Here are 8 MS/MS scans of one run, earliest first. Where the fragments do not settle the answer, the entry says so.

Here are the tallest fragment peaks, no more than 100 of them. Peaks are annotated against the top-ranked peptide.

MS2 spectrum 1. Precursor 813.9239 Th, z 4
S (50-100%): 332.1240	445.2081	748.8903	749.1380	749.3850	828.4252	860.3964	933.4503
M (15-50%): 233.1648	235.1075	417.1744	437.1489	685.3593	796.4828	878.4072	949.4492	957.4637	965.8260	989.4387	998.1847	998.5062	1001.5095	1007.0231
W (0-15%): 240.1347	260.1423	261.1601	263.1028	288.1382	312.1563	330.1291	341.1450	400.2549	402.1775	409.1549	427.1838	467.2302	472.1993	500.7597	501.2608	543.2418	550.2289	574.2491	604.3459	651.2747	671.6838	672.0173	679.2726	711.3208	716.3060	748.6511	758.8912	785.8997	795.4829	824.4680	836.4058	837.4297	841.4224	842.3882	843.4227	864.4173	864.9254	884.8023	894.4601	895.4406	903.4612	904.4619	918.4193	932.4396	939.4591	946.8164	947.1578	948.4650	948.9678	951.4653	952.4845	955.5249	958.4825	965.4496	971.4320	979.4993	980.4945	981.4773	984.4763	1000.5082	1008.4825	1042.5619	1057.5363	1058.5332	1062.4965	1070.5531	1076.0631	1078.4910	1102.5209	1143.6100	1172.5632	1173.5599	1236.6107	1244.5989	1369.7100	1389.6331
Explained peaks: y4 at 400.2549, y9 at 955.5249, y10 +S at 1042.5619, y11 +T at 1143.6100, y13 +PE at 1369.7100, y13(2+) at 685.3593, y14(2+) +F at 758.8912, y17(2+) +DGV at 894.4601, y19(2+) +PK at 1007.0231, y19(3+) at 671.6838, y24(3+) at 884.8023, y26(3+) +GE at 946.8164, y27(3+) +G at 965.8260, y28(3+) +P at 998.1847, b2 +IF at 261.1601, b8 at 843.4227, y8-NH3 at 824.4680, y16-NH3(2+) at 828.4252, y19-NH3(2+) at 998.5062, a2 at 233.1648, int PGGE at 341.1450, y19(3+) 13C at 672.0173, y26(3+) 13C at 947.1578
Putative peptide: IFPGGEIQ[+0.9840]FLHPKDGVFPETSNEGRVPVGK 80%

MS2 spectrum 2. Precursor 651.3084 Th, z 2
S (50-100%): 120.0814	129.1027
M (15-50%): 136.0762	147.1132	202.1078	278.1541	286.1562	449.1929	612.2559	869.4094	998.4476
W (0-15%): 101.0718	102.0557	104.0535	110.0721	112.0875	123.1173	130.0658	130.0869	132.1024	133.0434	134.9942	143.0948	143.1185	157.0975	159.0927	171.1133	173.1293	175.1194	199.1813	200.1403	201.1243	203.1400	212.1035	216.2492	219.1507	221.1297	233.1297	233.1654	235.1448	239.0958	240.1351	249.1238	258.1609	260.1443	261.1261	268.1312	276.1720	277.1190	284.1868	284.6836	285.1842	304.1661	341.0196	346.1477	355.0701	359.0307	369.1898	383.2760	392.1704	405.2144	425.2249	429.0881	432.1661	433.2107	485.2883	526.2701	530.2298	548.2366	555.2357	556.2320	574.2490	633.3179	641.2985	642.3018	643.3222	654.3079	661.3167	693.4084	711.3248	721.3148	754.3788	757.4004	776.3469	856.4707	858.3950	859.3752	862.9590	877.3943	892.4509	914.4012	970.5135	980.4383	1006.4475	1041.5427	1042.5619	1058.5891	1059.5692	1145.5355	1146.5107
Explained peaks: y1 +K at 147.1132, y2 +M at 278.1541, y3 +F at 425.2249, y4 +T at 526.2701, y5 +D at 641.2985, y6 +I at 754.3788, y7 +D at 869.4094, y8 +E at 998.4476, b1 +[+27.9949]-K at 157.0975, b2 +F at 304.1661, b3 +E at 433.2107, b4 +D at 548.2366, b5 +I at 661.3167, b6 +D at 776.3469, b7 +T at 877.3943, y1-NH3 at 130.0869, y2-H2O at 260.1443, y2-NH3 at 261.1261, y8-H2O at 980.4383, b2-H2O at 286.1562, b4-H2O at 530.2298, b8-H2O at 1006.4475, a1 at 129.1027, a2 at 276.1720, a3 at 405.2144, precursor-H2O(2+) at 642.3018, int TF-CO at 221.1297, int TF at 249.1238, int FE at 277.1190, immonium E at 102.0557, immonium M at 104.0535, immonium F at 120.0814
Putative peptide: [+27.9949]-KFEDIDTFMK 90%
Calculated monoisotopic mass: 1300.6009 Da
Bonds covered: 9 of 9
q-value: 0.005

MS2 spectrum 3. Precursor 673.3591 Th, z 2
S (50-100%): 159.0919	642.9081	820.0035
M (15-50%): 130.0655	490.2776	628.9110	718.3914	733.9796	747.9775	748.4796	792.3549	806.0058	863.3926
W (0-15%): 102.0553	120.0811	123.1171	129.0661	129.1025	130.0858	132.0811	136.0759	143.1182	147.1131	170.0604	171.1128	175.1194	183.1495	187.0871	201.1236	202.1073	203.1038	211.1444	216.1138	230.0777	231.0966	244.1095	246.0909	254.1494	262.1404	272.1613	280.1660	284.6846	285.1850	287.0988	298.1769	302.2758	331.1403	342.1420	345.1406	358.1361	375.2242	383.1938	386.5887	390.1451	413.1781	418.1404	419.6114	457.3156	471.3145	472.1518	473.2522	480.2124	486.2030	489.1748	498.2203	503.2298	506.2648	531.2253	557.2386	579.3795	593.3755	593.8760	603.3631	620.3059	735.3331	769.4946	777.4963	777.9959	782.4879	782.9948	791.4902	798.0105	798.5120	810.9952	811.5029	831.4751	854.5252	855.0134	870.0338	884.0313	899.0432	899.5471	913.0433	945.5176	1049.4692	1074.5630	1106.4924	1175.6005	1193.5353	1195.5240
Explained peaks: y1 +R at 175.1194, y4 +PFA at 490.2776, y5 +I at 603.3631, y6 +D at 718.3914, y7 +I at 831.4751, y8 +N at 945.5176, y9 +E at 1074.5630, y10 +T at 1175.6005, b2 +GL at 171.1128, b3 +T at 272.1613, b3-H2O at 254.1494, b4-H2O at 383.1938, b5-NH3 at 498.2203, a2 at 143.1182, immonium E at 102.0553, immonium F at 120.0811
Putative peptide: GLTENIDIPFAR 90%
Calculated monoisotopic mass: 1344.7038 Da
Bonds covered: 8 of 11
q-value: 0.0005

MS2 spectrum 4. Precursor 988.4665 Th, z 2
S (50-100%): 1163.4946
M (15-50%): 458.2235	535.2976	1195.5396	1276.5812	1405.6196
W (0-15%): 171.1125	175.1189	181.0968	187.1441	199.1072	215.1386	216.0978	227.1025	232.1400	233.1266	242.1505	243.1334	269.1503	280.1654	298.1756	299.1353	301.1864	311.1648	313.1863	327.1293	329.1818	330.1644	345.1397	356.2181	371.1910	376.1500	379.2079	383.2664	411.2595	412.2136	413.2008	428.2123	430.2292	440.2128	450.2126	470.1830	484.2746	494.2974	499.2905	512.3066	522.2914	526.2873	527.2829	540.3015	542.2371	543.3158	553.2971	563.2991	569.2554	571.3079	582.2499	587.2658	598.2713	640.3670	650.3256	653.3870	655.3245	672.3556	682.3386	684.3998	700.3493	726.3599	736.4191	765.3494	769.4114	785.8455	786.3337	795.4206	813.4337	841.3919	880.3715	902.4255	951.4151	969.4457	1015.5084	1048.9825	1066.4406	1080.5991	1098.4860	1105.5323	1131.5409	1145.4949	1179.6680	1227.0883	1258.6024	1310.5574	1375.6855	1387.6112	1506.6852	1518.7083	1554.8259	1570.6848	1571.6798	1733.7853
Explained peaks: y1 +R at 175.1189, y2 +G at 232.1400, y3 +F at 379.2079, y5 +GV at 535.2976, y6 +D at 650.3256, y7 +D at 765.3494, y8 +D at 880.3715, y9 +A at 951.4151, y10 +D at 1066.4406, y11 +P at 1163.4946, y11(2+) at 582.2499, y12 +L at 1276.5812, y13 +E at 1405.6196, y14 +L at 1518.7083, y17 +SGA at 1733.7853, b2 +IE at 243.1334, b3 +S at 330.1644, b5 +GA at 458.2235, b6 +L at 571.3079, b7 +E at 700.3493, b8 +L at 813.4337, y13-H2O at 1387.6112, b5-H2O at 440.2128, b6-H2O at 553.2971, b7-H2O at 682.3386, b8-H2O at 795.4206, a2 at 215.1386, a5 at 430.2292, a6 at 543.3158, a7 at 672.3556, int SGA at 216.0978, int GAL at 242.1505, int SGAL at 329.1818, int ESGA at 345.1397, int LEL at 356.2181, int GALE at 371.1910
Putative peptide: IESGALELPDADDDGVFGR 99%
Calculated monoisotopic mass: 1974.9171 Da
Bonds covered: 15 of 18
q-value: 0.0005

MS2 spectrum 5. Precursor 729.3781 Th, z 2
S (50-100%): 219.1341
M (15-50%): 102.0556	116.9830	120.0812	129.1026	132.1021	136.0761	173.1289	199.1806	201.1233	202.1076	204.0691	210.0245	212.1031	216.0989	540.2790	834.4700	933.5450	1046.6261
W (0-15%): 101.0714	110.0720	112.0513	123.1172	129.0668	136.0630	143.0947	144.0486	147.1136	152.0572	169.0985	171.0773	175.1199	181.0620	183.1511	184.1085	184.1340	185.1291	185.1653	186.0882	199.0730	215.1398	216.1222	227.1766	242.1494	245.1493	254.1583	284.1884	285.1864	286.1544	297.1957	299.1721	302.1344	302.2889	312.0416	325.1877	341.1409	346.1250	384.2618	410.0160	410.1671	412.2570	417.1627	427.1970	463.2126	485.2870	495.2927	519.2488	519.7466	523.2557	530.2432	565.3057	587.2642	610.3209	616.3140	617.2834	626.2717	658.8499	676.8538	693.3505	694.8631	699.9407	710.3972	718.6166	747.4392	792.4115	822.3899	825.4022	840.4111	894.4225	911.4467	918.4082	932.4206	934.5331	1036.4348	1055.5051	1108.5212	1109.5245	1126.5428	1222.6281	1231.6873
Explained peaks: y1 +L at 132.1021, y2 +S at 219.1341, b2 +TN at 216.0989, b4 +PN at 427.1970, b5 +L at 540.2790, b7 +GL at 710.3972, b8 +D at 825.4022, b10 +TE at 1055.5051, b11 +A at 1126.5428, y2-H2O at 201.1233, b2-NH3 at 199.0730, b4-NH3 at 410.1671, b5-NH3 at 523.2557, b7-NH3 at 693.3505, b11-H2O at 1108.5212, b11-NH3 at 1109.5245, int TEA at 302.1344, int PNL at 325.1877, int DTE at 346.1250, int DTEA at 417.1627, int PNLGL at 495.2927, int PNLGLD at 610.3209, immonium E at 102.0556
Putative peptide: TNPNLGLDTEALSL 99%
Calculated monoisotopic mass: 1456.7409 Da
Bonds covered: 9 of 13
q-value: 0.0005

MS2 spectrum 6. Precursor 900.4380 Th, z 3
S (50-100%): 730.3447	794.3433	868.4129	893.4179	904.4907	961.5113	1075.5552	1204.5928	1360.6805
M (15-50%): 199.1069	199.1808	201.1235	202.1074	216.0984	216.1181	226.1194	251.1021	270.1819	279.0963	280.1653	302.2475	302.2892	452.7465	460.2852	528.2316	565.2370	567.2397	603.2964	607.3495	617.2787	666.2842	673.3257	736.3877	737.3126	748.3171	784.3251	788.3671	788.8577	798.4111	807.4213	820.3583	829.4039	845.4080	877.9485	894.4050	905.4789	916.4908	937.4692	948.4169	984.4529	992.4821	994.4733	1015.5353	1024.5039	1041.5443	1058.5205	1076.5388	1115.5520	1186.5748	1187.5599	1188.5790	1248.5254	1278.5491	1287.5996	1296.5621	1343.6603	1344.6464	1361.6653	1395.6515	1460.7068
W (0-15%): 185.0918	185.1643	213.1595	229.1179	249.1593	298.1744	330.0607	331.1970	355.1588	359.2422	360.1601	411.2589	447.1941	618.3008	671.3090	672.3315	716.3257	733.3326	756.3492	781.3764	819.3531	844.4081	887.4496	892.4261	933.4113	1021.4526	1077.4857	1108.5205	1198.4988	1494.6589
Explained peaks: y3 +ALR at 359.2422, y4 +T at 460.2852, y5 +F at 607.3495, y6 +E at 736.3877, y7 +A at 807.4213, y8 +P at 904.4907, y8(2+) at 452.7465, y9 +G at 961.5113, y10 +N at 1075.5552, y11 +E at 1204.5928, y13 +GV at 1360.6805, b7 at 748.3171, b8 +A at 819.3531, b15 at 1494.6589, y8-NH3 at 887.4496, y10-NH3 at 1058.5205, y11-H2O at 1186.5748, y11-NH3 at 1187.5599, y13-NH3 at 1343.6603, y13-NH3(2+) at 672.3315, y16-H2O(2+) at 829.4039, b9-H2O at 948.4169, precursor-NH3(3+) at 894.4050, int GPA at 226.1194, int GPAE at 355.1588, b8 13C at 820.3583
Putative peptide: MDSETLAAFGSEVGVENGPAEFTALR selected as M+1 90%
Calculated monoisotopic mass: 2697.2592 Da
Bonds covered: 12 of 25
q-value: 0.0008

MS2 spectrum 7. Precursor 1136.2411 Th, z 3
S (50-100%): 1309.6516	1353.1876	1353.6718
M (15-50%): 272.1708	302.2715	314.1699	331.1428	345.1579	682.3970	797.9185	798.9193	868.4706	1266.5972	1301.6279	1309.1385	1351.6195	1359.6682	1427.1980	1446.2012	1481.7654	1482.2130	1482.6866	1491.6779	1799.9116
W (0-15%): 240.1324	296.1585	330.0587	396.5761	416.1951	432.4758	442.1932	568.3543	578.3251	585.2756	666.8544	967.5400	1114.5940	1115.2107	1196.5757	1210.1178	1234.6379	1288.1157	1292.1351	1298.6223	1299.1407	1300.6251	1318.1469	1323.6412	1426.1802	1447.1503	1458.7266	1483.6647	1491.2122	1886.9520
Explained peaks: y2 +PR at 272.1708, y5 +PAK at 568.3543, y6 +N at 682.3970, y7 +W at 868.4706, y8 +V at 967.5400, y9 +F at 1114.5940, y16 at 1799.9116, y17 +S at 1886.9520, y24(2+) at 1309.6516, y25(2+) +S at 1353.1876, y26(2+) +W at 1446.2012, b3 +VAC[+57.0215] at 331.1428, y24-H2O(2+) at 1300.6251, int AC[+57.0215]L at 345.1579, int AC[+57.0215]LA at 416.1951
Putative peptide: VAC[+57.0215]LAWSPEGTYLASGGLDEN[+0.9840]VFVWNPAKPR selected as M+1 85%
Calculated monoisotopic mass: 3404.6500 Da
Bonds covered: 12 of 30

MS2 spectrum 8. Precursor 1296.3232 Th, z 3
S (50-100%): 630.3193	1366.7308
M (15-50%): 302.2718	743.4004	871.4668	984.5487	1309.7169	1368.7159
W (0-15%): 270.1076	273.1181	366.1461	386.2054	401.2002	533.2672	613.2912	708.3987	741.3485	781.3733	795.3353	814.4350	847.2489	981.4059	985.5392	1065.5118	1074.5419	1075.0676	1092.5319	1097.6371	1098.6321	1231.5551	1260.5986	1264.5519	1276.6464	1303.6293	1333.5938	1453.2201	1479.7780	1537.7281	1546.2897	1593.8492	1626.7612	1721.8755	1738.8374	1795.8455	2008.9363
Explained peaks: y5 at 533.2672, y6 +P at 630.3193, y7 +L at 743.4004, y8 +A at 814.4350, y9 +G at 871.4668, y10 +I at 984.5487, y11 +I at 1097.6371, y13 +PD at 1309.7169, y14 +G at 1366.7308, y16 +NL at 1593.8492, y37(3+) at 1276.6464, b5 at 386.2054, b8 +MDY at 795.3353, b9 +W at 981.4059, b16 at 1738.8374, b17 +G at 1795.8455, y6-NH3 at 613.2912, b12-H2O at 1264.5519, int GPD at 270.1076, y11 13C at 1098.6321
Putative peptide: GGISAMDYWSTLKNTLGPDGVQNLGPDIIGALPSGNQK selected as M+2 85%
Calculated monoisotopic mass: 3883.9415 Da
Bonds covered: 16 of 37
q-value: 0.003

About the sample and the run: The sample was obtained from Ectocarpus siliculosus. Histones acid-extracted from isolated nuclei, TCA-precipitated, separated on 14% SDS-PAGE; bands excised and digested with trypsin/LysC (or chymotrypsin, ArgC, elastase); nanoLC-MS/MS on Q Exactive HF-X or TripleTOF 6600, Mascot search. Recorded for this sample: strain: Ec32; material: histones from isolated nuclei; extract: acid-extracted histones, SDS-PAGE gel band, protease digest. Proteins were cut into peptides with trypsin. The fragmentation method was HCD, and the measurements were made on Q Exactive HF-X.